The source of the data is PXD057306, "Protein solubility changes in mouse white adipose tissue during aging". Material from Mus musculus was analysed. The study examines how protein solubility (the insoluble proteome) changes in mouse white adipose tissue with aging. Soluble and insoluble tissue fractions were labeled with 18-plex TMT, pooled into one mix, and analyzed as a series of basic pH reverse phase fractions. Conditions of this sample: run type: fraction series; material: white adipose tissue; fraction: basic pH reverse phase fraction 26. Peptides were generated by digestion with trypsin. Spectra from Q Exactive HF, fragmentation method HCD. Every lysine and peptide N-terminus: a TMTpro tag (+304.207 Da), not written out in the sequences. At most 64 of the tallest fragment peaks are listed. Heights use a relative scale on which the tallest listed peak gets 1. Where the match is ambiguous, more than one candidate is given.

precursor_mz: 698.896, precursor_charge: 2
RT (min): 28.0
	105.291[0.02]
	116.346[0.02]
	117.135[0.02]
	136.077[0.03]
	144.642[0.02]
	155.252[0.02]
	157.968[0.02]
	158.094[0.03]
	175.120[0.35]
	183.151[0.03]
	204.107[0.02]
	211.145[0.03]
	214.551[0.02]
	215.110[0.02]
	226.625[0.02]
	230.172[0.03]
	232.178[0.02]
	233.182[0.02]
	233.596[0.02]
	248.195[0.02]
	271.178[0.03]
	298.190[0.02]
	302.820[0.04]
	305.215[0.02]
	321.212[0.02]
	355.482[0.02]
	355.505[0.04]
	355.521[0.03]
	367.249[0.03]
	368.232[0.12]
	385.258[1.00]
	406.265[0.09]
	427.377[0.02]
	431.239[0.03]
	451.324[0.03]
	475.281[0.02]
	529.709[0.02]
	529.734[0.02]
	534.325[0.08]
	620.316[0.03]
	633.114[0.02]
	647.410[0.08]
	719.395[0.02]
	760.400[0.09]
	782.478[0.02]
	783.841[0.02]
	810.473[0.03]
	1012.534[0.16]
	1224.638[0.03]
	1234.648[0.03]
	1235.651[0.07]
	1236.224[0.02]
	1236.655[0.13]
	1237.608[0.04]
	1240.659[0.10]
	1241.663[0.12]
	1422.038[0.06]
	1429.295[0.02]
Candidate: TQIYSDPLR (confidence 0.98)
Modified residues: only the fixed ones
Chemical formula: C56[13C]7H102N14[15N]2O19
Theoretical neutral mass: 1395.7683 Da
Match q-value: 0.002
Source protein: Dedicator of cytokinesis protein 11 (Dock11, A2AF47)
Residues: 54-62
Measured neutral mass: 1395.777 Da
Identified fragments: 136.077 [imm. Y], 158.094 [y1-NH3], 175.120 [y1], 183.151 [int(PL-CO)], 211.145 [int(PL)], 271.178 [y2-NH3], 305.215 [tag ion], 367.249 [y3-H2O], 368.232 [y3-NH3], 385.258 [y3], 406.265 [b1], 534.325 [b2], 647.410 [b3], 782.478 [a4], 810.473 [b4], 1012.534 [b6]